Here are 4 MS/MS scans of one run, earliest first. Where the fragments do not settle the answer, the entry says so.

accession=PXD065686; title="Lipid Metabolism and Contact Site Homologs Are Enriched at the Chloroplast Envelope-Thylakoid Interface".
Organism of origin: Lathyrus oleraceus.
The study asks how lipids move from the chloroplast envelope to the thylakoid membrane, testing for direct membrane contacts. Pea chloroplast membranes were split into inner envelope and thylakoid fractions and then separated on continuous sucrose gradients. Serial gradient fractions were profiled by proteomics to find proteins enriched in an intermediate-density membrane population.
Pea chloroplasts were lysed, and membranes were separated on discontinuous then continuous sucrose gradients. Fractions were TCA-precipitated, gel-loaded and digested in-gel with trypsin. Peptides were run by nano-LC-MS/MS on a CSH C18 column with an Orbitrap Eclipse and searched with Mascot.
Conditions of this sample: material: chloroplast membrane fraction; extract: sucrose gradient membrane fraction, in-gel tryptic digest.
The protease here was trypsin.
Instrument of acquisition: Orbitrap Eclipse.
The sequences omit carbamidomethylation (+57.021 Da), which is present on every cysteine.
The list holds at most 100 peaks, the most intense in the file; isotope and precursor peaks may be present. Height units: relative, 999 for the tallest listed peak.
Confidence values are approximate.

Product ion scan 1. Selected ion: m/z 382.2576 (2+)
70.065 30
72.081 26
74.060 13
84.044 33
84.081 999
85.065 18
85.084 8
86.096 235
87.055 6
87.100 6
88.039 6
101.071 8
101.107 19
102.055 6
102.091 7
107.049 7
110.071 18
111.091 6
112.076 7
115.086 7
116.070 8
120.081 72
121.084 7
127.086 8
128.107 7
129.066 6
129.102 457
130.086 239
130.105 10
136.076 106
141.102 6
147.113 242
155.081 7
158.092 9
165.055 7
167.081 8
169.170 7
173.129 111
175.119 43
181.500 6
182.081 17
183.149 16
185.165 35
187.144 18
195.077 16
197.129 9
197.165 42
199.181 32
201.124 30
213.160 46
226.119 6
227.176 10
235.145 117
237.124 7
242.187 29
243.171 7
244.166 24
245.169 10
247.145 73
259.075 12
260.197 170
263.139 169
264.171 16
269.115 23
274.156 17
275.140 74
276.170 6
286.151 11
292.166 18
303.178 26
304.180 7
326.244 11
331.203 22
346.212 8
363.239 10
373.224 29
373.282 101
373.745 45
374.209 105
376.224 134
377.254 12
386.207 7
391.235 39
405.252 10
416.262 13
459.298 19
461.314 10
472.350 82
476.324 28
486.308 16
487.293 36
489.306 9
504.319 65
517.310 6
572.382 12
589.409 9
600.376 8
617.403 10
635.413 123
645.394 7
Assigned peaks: nothing assigned
Candidate: none found

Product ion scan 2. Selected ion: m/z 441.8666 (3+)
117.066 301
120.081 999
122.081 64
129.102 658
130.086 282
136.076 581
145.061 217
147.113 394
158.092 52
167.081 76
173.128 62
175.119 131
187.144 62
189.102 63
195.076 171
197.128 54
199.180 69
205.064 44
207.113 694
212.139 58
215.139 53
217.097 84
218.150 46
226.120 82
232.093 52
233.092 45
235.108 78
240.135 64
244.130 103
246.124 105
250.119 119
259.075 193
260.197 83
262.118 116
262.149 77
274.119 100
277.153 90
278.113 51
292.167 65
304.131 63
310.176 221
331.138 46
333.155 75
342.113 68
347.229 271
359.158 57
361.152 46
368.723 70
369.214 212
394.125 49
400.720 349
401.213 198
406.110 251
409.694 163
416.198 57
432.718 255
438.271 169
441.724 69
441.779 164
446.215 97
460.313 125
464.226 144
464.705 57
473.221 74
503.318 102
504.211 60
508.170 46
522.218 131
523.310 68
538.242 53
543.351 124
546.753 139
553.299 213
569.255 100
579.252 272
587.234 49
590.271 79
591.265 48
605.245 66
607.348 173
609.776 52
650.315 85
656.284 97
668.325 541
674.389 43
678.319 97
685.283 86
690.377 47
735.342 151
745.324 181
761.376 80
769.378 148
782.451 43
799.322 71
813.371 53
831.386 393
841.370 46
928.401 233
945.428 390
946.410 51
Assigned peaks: nothing assigned
Candidate: unidentified

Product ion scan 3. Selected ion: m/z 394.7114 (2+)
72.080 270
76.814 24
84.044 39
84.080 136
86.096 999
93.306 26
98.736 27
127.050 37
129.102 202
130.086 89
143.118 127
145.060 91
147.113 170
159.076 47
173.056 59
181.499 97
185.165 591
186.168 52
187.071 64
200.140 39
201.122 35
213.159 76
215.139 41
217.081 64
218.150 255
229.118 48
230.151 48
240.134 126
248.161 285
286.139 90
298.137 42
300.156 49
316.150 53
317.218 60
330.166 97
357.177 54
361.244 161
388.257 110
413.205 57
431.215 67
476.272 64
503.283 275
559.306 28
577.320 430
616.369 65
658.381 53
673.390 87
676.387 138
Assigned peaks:
147.113 y1
503.283 y4
616.369 y5
673.390 y6
173.056 b2
286.139 b3
129.102 y1-H2O
130.086 y1-NH3
145.060 a2
357.177 int. INE
84.044 immonium E-H2O
84.080 immonium K-NH3
86.096 immonium L/I
Candidate: DGINEIK
P(correct): 25%
Alternatives: DGLNEIK, probability 25%; LDGGLDAK, probability 5%; none of these, probability 45%

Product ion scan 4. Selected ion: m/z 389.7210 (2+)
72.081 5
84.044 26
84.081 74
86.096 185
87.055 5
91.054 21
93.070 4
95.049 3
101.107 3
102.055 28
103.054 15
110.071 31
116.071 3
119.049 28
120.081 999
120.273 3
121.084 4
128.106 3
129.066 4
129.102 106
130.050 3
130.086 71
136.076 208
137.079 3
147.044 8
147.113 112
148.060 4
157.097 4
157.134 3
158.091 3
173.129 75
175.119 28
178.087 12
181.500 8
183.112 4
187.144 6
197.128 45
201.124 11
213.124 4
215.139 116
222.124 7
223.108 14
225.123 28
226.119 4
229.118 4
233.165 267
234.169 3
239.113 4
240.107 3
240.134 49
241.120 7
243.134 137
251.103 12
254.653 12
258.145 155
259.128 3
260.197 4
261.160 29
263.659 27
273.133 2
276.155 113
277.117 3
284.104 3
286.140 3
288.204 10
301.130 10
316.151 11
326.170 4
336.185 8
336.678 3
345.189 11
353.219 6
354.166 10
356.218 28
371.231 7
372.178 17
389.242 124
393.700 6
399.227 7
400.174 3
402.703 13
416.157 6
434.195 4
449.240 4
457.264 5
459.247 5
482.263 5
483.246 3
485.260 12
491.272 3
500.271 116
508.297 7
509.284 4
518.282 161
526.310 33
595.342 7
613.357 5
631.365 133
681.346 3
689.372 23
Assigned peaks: nothing assigned
Candidate: unassigned